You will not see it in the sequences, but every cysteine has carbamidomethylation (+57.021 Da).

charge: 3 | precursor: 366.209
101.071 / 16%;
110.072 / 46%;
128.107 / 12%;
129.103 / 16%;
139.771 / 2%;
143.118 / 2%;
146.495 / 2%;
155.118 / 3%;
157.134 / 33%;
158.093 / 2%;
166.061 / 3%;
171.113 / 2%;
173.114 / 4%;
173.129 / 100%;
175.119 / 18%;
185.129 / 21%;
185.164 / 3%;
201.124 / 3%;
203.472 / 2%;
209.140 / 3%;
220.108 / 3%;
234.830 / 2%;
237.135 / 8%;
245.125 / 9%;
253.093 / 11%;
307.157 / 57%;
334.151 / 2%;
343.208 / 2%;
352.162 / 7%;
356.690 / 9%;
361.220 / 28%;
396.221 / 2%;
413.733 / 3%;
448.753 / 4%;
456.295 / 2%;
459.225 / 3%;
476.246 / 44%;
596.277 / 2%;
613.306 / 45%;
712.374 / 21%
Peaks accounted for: 175.119: y1, 361.220: y3, 476.246: y4, 613.306: y5, 307.157: y5++, 712.374: y6, 356.690: y6++, 448.753: y8++, 201.124: b2, 158.093: y1-NH3, 245.125: y2-NH3, 343.208: y3-H2O, 459.225: y4-NH3, 596.277: y5-NH3, 173.129: a2, 143.118: int. VA-CO, 157.134: int. AL-CO, 171.113: int. VA, 185.129: int. AL, 209.140: int. VH-CO, 237.135: int. VH, 253.093: int. HD, 352.162: int. VHD, 110.072: immonium H
Potential peptides:
* TVALVHDVSR: very strong, 99%
Modifications: none
Monoisotopic mass: 1095.6037 Da
Share of listed intensity explained: 86%
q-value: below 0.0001
Protein's organism: Neurospora crassa
Precursor neutral mass: 1095.605 Da
Order not shown by the fragments: T1-V2, A3-L4, V8-S9

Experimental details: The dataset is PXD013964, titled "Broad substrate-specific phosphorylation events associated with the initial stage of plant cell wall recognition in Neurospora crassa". The material is from Neurospora crassa. Recorded for this sample: strain: FGSC 2489; genotype: wild type; medium: Vogel's salts, pre-grown on 2% sucrose; treatment: D-galacturonic acid + L-rhamnose; dose: 1 mM each; time: 2 minute. The protein sample was treated with trypsin for digestion. For these measurements the instrument was Q Exactive.